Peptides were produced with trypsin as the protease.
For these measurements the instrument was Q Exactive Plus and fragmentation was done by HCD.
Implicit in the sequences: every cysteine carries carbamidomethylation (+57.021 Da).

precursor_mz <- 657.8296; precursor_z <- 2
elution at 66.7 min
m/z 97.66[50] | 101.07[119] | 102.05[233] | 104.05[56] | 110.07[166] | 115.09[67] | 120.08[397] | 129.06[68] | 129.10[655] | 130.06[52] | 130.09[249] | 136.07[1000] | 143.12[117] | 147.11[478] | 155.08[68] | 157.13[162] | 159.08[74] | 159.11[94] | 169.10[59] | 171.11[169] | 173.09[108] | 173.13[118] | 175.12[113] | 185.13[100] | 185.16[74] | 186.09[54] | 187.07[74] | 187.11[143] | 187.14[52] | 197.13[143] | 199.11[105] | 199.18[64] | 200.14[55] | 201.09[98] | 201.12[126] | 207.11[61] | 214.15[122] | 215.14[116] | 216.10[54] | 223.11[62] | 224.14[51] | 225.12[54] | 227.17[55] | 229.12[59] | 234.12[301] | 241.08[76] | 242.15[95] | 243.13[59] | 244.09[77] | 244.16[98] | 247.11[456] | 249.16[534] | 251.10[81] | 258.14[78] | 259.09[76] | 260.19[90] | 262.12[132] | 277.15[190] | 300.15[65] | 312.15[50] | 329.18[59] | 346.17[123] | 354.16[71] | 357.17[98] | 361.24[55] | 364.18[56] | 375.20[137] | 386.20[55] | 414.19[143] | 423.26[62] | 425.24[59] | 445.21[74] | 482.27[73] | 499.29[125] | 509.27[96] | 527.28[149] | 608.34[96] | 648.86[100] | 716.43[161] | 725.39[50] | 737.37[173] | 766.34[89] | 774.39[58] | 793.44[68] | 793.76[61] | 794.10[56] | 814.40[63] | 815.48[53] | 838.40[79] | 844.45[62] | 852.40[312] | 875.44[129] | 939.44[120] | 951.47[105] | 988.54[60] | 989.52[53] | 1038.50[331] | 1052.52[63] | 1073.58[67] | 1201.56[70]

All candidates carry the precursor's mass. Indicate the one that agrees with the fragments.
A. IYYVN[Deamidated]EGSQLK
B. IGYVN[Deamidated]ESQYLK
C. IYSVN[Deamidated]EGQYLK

The peptide is IYSVN[Deamidated]EGQYLK (C). A count of matched b and y ions gives 6 for A, 5 for B and 11 for C.

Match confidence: 99%
What each peak is:
101.07,immonium Q
102.05,immonium E
129.10,y1-H2O
130.09,y1-NH3
136.07,immonium Y
147.11,y1
249.16,a2
260.19,y2
277.15,b2
346.17,b3-H2O
364.18,b3
423.26,y3
608.34,y5
737.37,y6
852.40,y7
951.47,y8
1038.50,y9
1201.56,y10